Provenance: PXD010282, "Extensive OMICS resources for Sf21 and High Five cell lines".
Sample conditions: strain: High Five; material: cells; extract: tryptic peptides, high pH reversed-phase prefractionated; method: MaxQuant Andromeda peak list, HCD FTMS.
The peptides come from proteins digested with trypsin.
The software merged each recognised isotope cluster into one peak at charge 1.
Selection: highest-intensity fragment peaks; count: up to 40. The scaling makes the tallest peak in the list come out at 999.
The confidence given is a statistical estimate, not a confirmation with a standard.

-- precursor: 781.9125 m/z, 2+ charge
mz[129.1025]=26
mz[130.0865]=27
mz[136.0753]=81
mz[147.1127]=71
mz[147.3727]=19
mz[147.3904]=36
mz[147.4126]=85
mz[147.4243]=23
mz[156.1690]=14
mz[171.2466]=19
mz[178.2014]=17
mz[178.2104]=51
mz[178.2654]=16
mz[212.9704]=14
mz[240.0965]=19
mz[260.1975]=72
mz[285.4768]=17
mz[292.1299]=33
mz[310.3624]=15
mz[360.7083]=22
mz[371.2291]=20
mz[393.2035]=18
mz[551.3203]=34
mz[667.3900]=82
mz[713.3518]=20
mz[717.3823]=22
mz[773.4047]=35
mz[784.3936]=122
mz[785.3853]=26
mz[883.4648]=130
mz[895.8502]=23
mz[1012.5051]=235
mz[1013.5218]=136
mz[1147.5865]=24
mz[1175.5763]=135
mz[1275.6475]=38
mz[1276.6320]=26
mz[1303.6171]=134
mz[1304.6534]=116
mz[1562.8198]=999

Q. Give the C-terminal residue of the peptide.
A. Residue: lysine (K).

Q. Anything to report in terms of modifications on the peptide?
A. No, nothing to report.

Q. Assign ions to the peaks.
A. 147.1127 [y(1) +K], 260.1975 [y(2) +I], 551.3203 [y(4) +YQ], 717.3823 [y(12)(2+)], 713.3518 [b(6)], 784.3936 [b(7) +A], 883.4648 [b(8) +V], 1012.5051 [b(9) +E], 1175.5763 [b(10) +Y], 1303.6171 [b(11) +Q], 129.1025 [y(1)-H2O], 130.0865 [y(1)-NH3], 371.2291 [y(3)-NH3], 773.4047 [precursor-NH3(2+)], 1562.8198 [precursor], 136.0753 [Imm-Y]

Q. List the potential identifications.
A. ERGEQLAVEYQIK (0.99)